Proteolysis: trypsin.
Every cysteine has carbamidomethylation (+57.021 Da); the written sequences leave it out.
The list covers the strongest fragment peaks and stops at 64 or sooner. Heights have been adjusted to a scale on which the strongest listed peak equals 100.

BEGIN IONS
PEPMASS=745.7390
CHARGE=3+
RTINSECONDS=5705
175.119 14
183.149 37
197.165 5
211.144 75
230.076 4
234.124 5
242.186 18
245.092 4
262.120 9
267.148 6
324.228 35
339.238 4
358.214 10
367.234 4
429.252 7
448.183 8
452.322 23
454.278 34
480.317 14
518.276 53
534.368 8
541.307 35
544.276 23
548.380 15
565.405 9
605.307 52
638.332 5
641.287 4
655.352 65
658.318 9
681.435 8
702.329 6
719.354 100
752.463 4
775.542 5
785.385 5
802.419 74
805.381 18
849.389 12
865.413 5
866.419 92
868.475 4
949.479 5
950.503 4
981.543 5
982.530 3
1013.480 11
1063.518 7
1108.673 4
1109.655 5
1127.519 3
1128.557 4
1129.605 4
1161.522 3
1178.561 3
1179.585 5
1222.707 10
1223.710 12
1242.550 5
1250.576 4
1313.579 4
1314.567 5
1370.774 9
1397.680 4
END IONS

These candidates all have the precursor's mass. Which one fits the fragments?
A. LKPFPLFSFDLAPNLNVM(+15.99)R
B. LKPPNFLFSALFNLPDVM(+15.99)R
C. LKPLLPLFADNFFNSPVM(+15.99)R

C; LKPLLPLFADNFFNSPVM(+15.99)R. How many b and y ions does each candidate match? 3 for A, 3 for B and 16 for C.

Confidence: almost certain, 99%
Interpreted peaks:
ion	m/z
y1	175.119
y4	518.276
y5	605.307
y6	719.354
y7	866.419
y8	1013.480
y9	1127.519
y10	1242.550
y11	1313.579
b2	242.186
b3	339.238
b4	452.322
b5	565.405
b7	775.542
b10	1108.673
b11	1222.707
y4-CH4SO	454.278
y5-CH4SO	541.307
y6-CH4SO	655.352
y6-NH3	702.329
y7-CH4SO	802.419
y7-NH3	849.389
y10-CH4SO	1178.561
b5-NH3	548.380
int PL-CO	183.149
int PL	211.144
int DN	230.076
int NF-CO	234.124
int NF	262.120
int PLL	324.228
int PLF	358.214
int PLFA	429.252
int FADN	448.183
int PLLPL	534.368
int PLFAD	544.276
int PLFADN	658.318
int PLLPLF	681.435
b11 isotope	1223.710